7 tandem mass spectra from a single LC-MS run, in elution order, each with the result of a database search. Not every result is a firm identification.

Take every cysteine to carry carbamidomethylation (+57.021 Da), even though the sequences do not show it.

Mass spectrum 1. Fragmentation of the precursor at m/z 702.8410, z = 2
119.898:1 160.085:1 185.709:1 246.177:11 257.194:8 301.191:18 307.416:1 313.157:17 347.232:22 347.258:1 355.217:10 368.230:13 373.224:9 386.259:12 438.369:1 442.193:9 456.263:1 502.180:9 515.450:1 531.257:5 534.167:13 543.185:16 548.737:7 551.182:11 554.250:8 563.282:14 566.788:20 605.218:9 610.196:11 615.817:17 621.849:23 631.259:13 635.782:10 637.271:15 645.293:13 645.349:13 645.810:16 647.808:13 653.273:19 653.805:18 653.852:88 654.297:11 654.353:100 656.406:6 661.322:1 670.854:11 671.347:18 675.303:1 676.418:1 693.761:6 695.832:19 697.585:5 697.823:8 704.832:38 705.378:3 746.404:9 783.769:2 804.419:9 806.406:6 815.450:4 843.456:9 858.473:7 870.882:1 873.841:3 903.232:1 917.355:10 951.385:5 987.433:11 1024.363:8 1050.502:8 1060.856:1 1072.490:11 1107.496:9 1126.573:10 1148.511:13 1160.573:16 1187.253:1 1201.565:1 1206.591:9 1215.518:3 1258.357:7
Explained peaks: 246.177 = y2 | 347.232 = y3 | 1148.511 = y10 | 257.194 = b2 | 987.433 = b8 | 1050.502 = y10-H3PO4 | 368.230 = b3-H2O | 653.852 = precursor-H3PO4²⁺ | 670.854 = precursor-CH4SO²⁺ | 654.353 = precursor-H3PO4²⁺ 13C
Top hit: KKESS(+79.97)SM(+15.99)LATVK - unlikely or KKES(+79.97)SSM(+15.99)LATVK - unlikely or KKESSS(+79.97)M(+15.99)LATVK - unlikely
Protein match: Protein ITPRID2 (ITPRID2, P28290); Location: 349-360

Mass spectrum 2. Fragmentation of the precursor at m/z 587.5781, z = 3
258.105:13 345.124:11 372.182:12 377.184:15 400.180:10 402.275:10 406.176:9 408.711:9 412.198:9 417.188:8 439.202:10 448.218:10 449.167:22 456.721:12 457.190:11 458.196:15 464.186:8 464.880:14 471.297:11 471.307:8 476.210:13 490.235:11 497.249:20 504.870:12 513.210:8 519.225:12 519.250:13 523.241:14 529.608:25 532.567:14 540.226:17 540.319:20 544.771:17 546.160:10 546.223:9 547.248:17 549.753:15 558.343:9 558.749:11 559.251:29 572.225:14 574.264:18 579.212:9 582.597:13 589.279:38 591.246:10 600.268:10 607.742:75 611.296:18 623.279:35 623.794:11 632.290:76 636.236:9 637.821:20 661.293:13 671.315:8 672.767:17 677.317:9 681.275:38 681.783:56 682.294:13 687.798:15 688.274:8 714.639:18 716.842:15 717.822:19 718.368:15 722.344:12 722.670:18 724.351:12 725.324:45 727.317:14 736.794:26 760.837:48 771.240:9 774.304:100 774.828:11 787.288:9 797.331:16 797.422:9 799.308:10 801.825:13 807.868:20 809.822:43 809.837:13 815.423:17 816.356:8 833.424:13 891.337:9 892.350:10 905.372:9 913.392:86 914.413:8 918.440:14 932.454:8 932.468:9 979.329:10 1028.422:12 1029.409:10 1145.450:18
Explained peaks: 402.275 = y3 | 913.392 = y7 | 1028.422 = y8 | 572.225 = y9²⁺ | 607.742 = y10²⁺ | 681.275 = y11²⁺ | 774.304 = y13²⁺ | 809.837 = y14²⁺ | 400.180 = b5 | 547.248 = b6 | 471.307 = y4-H3PO4 | 718.368 = y6-H3PO4 | 799.308 = y6-NH3 | 815.423 = y7-H3PO4 | 523.241 = y9-H3PO4²⁺ | 558.749 = y10-H3PO4²⁺ | 632.290 = y11-H3PO4²⁺ | 672.767 = y11-NH3²⁺ | 736.794 = y12-H2O²⁺ | 725.324 = y13-H3PO4²⁺ | 760.837 = y14-H3PO4²⁺ | 600.268 = b7-H2O | 372.182 = a5 | 519.250 = a6 | 258.105 = int AGE | 449.167 = int FADD | 681.783 = y11²⁺ 13C
Top hit: AAAGEFADDPCSS(+79.97)VKR - likely or AAAGEFADDPCS(+79.97)SVKR - unlikely
Protein match: Catenin alpha-1 (CTNNA1, P35221); Location: 106-121

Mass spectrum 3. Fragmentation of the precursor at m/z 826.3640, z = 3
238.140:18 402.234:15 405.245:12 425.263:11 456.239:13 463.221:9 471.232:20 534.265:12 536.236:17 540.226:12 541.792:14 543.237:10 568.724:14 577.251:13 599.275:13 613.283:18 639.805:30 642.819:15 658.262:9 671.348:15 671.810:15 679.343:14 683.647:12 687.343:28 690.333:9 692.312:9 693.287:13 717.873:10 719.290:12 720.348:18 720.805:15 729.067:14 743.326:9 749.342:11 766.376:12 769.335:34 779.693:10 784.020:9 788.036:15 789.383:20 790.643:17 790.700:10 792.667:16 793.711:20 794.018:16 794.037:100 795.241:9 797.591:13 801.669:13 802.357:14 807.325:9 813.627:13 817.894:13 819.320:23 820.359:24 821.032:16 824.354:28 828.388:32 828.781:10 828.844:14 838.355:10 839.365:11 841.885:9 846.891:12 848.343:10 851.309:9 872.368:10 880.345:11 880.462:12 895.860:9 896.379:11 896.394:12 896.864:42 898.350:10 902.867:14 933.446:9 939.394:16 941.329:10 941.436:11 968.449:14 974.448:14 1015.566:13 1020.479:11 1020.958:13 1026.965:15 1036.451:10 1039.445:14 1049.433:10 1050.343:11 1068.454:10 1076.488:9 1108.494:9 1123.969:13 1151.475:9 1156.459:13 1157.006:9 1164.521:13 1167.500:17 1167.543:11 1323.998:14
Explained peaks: 402.234 = y4 | 687.343 = y7 | 1167.543 = y11 | 841.885 = y16²⁺ | 896.379 = b8 | 838.355 = b15²⁺ | 895.860 = b16²⁺ | 789.383 = b15-H3PO4²⁺ | 846.891 = b16-H3PO4²⁺ | 1157.006 = b22-H2O²⁺ | 793.711 = precursor-H3PO4³⁺ | 820.359 = precursor-H2O³⁺
Top hit: TATS(+79.97)PKETVEEGVEHDPGMPASK - likely or T(+79.97)ATSPKETVEEGVEHDPGMPASK - unlikely or TAT(+79.97)SPKETVEEGVEHDPGMPASK - unlikely
Protein match: Histone-lysine N-methyltransferase, H3 lysine-36 specific (NSD1, Q96L73); Location: 1507-1529

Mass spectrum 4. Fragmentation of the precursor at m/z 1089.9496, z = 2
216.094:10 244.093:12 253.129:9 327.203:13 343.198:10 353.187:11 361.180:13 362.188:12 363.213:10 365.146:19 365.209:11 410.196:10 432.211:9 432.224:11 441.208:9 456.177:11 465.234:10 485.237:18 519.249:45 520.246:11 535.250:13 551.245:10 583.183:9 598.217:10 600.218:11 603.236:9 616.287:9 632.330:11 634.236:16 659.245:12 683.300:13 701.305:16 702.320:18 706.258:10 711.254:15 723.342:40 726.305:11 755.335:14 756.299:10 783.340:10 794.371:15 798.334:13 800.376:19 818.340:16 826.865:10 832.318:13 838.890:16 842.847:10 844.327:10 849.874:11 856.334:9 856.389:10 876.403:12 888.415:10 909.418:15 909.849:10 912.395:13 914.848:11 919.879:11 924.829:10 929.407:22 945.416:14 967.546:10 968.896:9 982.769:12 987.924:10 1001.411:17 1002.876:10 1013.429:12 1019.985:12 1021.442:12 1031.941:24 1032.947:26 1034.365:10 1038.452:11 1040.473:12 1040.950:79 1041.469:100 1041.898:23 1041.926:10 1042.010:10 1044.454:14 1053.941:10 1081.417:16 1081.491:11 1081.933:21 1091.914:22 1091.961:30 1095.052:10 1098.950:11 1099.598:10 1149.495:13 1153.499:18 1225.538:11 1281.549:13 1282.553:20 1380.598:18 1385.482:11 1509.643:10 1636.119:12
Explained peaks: 361.180 = y3 | 432.224 = y4 | 519.249 = y5 | 723.342 = y7 | 794.371 = y8 | 909.418 = y9 | 1038.452 = y10 | 1281.549 = y12 | 1380.598 = y13 | 1509.643 = y14 | 755.335 = y14²⁺ | 1021.442 = y10-NH3 | 818.340 = y16-H2O²⁺ | 485.237 = b6-H3PO4 | 701.305 = b8-H3PO4 | 800.376 = b9-H3PO4 | 929.407 = b10-H3PO4 | 1040.950 = precursor-H3PO4²⁺ | 1081.417 = precursor-NH3²⁺ | 244.093 = int DAG
Top hit: S(+79.97)LSTGGSEVENEDAGFSAADR - possible or SLS(+79.97)TGGSEVENEDAGFSAADR - unlikely or SLST(+79.97)GGSEVENEDAGFSAADR - unlikely or SLSTGGS(+79.97)EVENEDAGFSAADR - unlikely
Protein match: TBC1 domain family member 14 (TBC1D14, Q9P2M4); Location: 439-459

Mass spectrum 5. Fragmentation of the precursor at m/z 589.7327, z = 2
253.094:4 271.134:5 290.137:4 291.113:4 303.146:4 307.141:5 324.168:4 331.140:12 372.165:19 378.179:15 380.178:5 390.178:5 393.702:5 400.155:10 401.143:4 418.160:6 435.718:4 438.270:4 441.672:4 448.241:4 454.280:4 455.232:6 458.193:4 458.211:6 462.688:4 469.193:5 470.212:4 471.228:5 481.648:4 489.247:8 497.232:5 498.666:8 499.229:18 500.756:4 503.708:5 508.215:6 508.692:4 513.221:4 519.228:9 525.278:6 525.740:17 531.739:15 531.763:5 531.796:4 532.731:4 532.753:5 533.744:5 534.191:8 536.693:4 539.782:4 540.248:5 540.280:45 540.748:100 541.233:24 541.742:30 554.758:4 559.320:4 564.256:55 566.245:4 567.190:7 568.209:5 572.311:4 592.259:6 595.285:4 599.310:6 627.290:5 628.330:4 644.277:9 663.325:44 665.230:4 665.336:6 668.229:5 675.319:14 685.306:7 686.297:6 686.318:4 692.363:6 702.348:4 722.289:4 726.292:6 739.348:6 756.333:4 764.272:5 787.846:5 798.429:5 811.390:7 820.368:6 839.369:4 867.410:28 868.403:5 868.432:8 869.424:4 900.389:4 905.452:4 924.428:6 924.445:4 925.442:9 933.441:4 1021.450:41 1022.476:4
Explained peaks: 307.141 = y2 | 378.179 = y3 | 564.256 = y4 | 663.325 = y5 | 867.410 = y7 | 924.445 = y8 | 497.232 = y9-H3PO4²⁺ | 540.748 = precursor-H3PO4²⁺
Top hit: SS(+79.97)GGFVWACK - likely or S(+79.97)SGGFVWACK - unlikely
Protein match: Isocitrate dehydrogenase [NADP], mitochondrial (IDH2, P48735); Location: 300-309

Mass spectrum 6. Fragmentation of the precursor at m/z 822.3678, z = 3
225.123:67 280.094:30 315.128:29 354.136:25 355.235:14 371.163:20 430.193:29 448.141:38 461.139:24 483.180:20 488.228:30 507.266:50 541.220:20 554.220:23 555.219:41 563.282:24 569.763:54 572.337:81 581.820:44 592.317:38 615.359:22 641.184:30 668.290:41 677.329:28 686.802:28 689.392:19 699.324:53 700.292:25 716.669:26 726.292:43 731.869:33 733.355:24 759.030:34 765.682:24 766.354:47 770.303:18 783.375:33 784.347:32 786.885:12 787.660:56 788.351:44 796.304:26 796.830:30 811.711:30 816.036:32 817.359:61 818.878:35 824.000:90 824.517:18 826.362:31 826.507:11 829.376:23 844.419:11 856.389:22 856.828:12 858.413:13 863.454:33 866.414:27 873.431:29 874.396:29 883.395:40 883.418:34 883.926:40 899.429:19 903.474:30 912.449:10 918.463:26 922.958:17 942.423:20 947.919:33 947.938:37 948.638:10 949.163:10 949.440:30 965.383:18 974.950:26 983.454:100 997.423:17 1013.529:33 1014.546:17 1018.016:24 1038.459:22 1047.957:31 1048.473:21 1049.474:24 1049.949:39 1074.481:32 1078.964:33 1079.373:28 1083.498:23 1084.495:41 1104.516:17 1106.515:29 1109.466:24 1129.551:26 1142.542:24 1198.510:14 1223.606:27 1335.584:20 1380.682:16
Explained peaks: 689.392 = y6 | 856.389 = y7 | 783.375 = y13²⁺ | 818.878 = y14²⁺ | 883.418 = y15²⁺ | 947.938 = y16²⁺ | 983.454 = y17²⁺ | 1047.957 = y18²⁺ | 1083.498 = y19²⁺ | 371.163 = b4 | 700.292 = b7 | 874.396 = y15-H2O²⁺ | 974.950 = y17-NH3²⁺ | 1074.481 = y19-H2O²⁺ | 354.136 = b4-NH3 | 483.180 = b5-NH3 | 554.220 = b6-NH3 | 796.830 = b15-NH3²⁺ | 883.926 = y15²⁺ 13C
Top hit: NGQAEAEEATEQTHIS(+79.97)PNAIFK - probable
Precursor mass error: -3.7 ppm; Share of listed intensity explained: 20%; Protein match: Transcription factor SOX-9 (SOX9, P48436); Location: 184-205

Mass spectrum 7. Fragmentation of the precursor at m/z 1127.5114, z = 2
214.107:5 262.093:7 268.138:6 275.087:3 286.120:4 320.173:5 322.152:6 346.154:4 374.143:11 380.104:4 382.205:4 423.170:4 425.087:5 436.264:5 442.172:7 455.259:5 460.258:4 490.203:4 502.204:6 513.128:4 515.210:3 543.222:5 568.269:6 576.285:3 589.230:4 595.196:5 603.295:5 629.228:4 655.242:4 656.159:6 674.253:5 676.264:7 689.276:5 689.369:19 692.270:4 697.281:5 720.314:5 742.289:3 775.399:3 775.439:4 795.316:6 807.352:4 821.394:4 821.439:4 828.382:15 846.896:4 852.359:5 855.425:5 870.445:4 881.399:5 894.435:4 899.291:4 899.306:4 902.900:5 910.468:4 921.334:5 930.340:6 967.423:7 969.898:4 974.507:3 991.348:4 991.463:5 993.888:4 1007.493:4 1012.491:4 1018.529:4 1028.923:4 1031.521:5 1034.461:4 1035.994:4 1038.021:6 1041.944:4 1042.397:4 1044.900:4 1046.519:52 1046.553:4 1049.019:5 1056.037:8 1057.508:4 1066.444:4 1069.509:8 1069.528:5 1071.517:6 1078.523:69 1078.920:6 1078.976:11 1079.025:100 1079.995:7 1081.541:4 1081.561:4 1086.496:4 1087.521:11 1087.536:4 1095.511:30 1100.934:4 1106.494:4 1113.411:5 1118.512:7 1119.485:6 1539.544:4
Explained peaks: 322.152 = y2 | 828.382 = y6 | 268.138 = b2 | 689.369 = b6 | 1031.521 = b10 | 846.896 = y15-H3PO4²⁺ | 991.463 = b18-H3PO4²⁺ | 1078.523 = precursor-H3PO4²⁺ | 1095.511 = precursor-CH4SO²⁺ | 1118.512 = precursor-H2O²⁺ | 1079.025 = precursor-H3PO4²⁺ 13C
Top hit: (-17.03)-QRPVPQPSSAS(+79.97)LDEYTLM(+15.99)R - likely or (-17.03)-QRPVPQPSS(+79.97)ASLDEYTLM(+15.99)R - unlikely
Protein match: Insulin receptor substrate 2 (IRS2, Q9Y4H2); Location: 584-602

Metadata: Species sampled: Homo sapiens. Protein cleavage by trypsin. The spectra were recorded on autoflex.